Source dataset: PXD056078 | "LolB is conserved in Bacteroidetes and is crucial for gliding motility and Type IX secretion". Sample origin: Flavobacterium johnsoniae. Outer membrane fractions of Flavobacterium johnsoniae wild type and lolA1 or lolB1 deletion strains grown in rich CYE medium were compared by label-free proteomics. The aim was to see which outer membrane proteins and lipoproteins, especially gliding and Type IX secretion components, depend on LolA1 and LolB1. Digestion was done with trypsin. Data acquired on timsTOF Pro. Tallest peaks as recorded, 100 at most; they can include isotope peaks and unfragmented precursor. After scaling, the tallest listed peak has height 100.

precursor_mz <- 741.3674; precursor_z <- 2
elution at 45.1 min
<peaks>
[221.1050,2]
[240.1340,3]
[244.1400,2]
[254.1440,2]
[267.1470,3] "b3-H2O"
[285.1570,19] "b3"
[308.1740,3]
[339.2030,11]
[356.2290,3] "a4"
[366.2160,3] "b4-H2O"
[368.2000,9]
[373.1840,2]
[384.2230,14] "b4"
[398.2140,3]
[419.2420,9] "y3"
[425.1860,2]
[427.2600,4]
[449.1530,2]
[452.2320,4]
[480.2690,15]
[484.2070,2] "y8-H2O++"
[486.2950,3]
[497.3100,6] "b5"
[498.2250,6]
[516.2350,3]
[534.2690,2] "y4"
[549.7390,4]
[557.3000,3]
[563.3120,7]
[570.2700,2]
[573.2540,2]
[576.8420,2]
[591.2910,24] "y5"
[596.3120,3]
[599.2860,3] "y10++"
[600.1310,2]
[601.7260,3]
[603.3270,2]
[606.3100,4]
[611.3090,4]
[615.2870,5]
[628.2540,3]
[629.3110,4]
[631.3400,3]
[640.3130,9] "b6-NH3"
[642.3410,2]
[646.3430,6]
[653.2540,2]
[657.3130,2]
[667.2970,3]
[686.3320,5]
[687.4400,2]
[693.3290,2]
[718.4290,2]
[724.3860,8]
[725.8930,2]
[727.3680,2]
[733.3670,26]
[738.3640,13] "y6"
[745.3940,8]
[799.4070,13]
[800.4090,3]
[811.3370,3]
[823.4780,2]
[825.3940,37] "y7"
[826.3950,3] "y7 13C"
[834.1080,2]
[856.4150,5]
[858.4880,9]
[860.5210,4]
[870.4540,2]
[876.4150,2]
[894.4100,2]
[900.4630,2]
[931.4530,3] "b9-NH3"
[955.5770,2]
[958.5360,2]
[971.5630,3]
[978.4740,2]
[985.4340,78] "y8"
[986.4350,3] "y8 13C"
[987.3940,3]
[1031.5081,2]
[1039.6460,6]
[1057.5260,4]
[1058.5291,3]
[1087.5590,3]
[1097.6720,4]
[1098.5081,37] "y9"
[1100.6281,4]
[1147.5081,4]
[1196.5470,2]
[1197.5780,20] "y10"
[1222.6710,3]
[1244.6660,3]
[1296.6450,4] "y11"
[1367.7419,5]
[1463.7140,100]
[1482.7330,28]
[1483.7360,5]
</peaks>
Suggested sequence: QGVVLC[+57.0215]SFGDMIR (0.99)
Calculated monoisotopic mass: 1480.7167 Da
Precursor mass error: +2.4 ppm
Intensity explained: 40%
Backbone bonds with an ion: 9 of 12
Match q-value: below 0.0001
Protein: Hydrogenase expression/formation protein HypD (Fjoh_3912, A5FCZ4)
Taxon: Flavobacterium johnsoniae
Precursor neutral mass: 1480.720 Da
Order not fixed by the main ion series: Q1-G2, M11-R13